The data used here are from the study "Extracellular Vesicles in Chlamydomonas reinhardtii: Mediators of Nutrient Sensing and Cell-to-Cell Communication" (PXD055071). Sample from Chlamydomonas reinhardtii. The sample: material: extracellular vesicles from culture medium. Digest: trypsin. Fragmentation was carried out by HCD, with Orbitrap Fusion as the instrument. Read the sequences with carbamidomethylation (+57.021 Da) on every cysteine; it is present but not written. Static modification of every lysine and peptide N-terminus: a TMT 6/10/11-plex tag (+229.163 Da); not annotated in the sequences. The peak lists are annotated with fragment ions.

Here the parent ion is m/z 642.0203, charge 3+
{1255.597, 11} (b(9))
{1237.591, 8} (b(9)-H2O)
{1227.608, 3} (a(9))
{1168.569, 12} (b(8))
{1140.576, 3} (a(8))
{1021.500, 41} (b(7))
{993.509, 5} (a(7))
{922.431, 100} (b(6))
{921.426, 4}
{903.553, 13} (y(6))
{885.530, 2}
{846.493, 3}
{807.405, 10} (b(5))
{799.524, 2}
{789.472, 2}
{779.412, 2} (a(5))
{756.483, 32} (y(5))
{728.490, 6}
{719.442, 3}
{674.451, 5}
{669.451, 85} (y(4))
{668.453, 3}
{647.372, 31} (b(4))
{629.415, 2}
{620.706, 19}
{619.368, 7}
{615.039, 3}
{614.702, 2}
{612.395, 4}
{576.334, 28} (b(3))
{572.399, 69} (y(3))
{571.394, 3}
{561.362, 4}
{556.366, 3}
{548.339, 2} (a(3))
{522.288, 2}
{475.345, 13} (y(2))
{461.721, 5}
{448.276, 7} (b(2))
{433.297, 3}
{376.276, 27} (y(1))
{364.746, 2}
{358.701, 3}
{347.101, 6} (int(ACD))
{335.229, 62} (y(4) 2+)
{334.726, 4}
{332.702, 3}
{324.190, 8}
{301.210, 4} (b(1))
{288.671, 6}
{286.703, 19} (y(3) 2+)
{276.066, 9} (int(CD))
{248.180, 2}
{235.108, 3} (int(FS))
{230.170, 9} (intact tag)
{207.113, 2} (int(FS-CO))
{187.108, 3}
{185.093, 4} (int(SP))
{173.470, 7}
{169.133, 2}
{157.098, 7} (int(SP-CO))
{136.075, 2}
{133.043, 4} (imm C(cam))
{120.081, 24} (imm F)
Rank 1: AFQACDVFSPPVK, 0.99
Modified residues: only the fixed ones | Chemical formula: C83[13C]8H140N18[15N]2O23S | Error: +3.2 ppm | Matched intensity: 83% | From protein: Pherophorin domain-containing protein (CHLRE_17g717850v5, A0A2K3CQ34) | Protein positions: 88-100 | Taxon: Chlamydomonas reinhardtii | Specificity: one end was not made by the enzyme | Residues the ladder does not order: none